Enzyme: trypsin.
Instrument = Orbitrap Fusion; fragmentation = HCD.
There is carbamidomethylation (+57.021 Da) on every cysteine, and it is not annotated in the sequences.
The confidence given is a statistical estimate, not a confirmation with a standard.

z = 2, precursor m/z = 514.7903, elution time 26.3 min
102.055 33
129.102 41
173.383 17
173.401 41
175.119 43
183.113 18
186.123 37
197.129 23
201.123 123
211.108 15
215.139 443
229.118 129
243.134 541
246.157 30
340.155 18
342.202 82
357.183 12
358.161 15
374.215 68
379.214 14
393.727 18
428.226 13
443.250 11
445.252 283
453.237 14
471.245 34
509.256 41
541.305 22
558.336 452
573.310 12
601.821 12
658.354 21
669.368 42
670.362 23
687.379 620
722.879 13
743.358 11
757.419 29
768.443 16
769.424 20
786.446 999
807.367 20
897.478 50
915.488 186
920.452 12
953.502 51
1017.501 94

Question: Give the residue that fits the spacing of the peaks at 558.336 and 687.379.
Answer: Here the gap is 129.043, a match for glutamate (E) with its residue mass of 129.043.

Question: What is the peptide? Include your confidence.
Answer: LEVELAQAR
Confidence: 99%

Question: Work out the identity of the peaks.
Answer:
| m/z | ion |
|---|---|
| 175.12 | y1 |
| 246.16 | y2 |
| 374.22 | y3 |
| 445.25 | y4 |
| 558.34 | y5 |
| 687.38 | y6 |
| 786.45 | y7 |
| 393.73 | y7++ |
| 915.49 | y8 |
| 243.13 | b2 |
| 342.20 | b3 |
| 471.25 | b4 |
| 428.23 | y4-NH3 |
| 541.31 | y5-NH3 |
| 669.37 | y6-H2O |
| 768.44 | y7-H2O |
| 769.42 | y7-NH3 |
| 897.48 | y8-H2O |
| 453.24 | b4-H2O |
| 215.14 | a2 |
| 443.25 | a4 |
| 201.12 | internal EV-CO |
| 211.11 | internal EV-H2O |
| 229.12 | internal EV |
| 358.16 | internal EVE |
| 102.06 | imm. E |

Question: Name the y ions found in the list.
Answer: y1, y2, y3, y4, y5, y6, y7 and y8.